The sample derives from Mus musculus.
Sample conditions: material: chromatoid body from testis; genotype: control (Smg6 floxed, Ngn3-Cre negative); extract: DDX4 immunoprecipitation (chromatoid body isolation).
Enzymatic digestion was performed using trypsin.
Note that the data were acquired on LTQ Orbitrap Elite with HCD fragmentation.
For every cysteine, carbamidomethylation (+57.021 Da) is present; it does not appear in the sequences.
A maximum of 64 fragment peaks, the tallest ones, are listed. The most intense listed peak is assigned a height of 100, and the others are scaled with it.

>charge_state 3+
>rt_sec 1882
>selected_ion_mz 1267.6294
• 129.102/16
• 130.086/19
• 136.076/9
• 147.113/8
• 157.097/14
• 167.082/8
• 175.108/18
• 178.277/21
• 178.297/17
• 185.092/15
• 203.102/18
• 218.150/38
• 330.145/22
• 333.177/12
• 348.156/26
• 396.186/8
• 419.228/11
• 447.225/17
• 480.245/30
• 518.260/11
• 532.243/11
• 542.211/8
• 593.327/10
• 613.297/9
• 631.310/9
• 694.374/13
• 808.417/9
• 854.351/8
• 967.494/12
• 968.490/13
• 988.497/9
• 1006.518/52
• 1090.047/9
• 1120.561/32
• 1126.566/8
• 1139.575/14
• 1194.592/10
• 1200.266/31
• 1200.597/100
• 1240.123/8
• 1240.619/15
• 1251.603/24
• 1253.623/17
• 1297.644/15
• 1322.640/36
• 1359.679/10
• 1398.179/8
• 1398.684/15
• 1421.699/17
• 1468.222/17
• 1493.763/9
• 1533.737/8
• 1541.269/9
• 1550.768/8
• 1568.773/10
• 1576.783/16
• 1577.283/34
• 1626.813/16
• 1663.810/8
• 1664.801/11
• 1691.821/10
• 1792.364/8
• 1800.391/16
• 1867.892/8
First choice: TTPSYVAFTDTERLIGDAAKNQVAMNPTNTIFDAK, high
Molecular formula: C166H262N44O56S; Precursor mass error: -1.7 ppm; Share of listed intensity explained: 75%; Cleavages seen: 19 of 34; Observed mass: 3799.866 Da; Stretches of unproven order: P3-V6, F8-D10, T11-D17, A18-K20, P27-T28
Fragment ions:
y1 147.113
y2 218.150
y3 333.177
y4 480.245
y5 593.327
y6 694.374
y7 808.417
y9 1006.518
y10 1120.561
y11 1251.603
y12 1322.640
y13 1421.699
y15 1663.810
y18^2 967.494
y25^2 1359.679
y28^2 1541.269
y29^2 1576.783
y33^3 1200.266
b2 203.102
b17 1867.892
b21^2 1126.566
b23^2 1240.123
b26^2 1398.179
b33^2 1792.364
y1-H2O 129.102
y1-NH3 130.086
y9-H2O 988.497
b2-H2O 185.092
b5-H2O 532.243
b6-H2O 631.310
a2 175.108
int. PSY-H2O 330.145
int. PSY 348.156
int. VAFT 419.228
int. PSYV 447.225
int. PSYVA 518.260
immonium Y 136.076
y33^3 iso1 1200.597
b23^2 iso1 1240.619
b26^2 iso1 1398.684
y29^2 iso1 1577.283
y15 iso1 1664.801